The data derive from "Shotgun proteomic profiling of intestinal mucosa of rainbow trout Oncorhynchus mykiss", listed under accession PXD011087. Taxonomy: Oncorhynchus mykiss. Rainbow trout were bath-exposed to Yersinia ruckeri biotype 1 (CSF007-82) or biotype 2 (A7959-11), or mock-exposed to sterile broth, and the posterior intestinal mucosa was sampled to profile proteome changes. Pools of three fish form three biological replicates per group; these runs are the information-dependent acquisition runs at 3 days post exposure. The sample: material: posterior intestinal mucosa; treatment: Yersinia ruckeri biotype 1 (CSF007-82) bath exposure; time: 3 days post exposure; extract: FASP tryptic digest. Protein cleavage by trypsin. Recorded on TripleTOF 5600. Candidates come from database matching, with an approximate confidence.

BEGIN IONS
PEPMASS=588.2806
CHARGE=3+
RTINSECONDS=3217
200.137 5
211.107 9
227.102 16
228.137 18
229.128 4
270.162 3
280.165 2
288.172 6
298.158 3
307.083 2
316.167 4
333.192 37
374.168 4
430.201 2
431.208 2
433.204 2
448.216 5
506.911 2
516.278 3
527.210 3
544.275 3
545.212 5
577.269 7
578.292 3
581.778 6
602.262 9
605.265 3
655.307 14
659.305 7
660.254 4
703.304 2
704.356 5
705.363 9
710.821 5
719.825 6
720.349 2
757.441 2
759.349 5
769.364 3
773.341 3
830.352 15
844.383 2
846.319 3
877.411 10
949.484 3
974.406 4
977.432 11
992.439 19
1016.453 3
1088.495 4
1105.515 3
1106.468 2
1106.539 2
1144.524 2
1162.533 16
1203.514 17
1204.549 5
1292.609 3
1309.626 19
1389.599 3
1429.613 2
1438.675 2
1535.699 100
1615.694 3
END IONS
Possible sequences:
1) LNPEFGLDGDKEDWK, 99%
Share of listed intensity explained: 69% | Bond coverage: 11 of 14 | Precursor neutral mass: 1761.820 Da
Fragment ions: [(200.137, "a2"), (211.107, "b2-NH3"), (227.102, "internal PE"), (228.137, "b2"), (316.167, "y2-NH3"), (333.192, "y2"), (430.201, "y3-H2O"), (448.216, "y3"), (577.269, "y4"), (581.778, "y10²⁺"), (655.307, "y11²⁺"), (659.305, "internal PEFGLD"), (705.363, "y5"), (710.821, "y12-H2O²⁺"), (719.825, "y12²⁺"), (759.349, "y13-H2O²⁺"), (877.411, "y7"), (974.406, "y8-H2O"), (992.439, "y8"), (1088.495, "y9-NH3"), (1105.515, "y9"), (1144.524, "y10-H2O"), (1162.533, "y10"), (1292.609, "y11-NH3"), (1309.626, "y11"), (1438.675, "y12"), (1535.699, "y13")]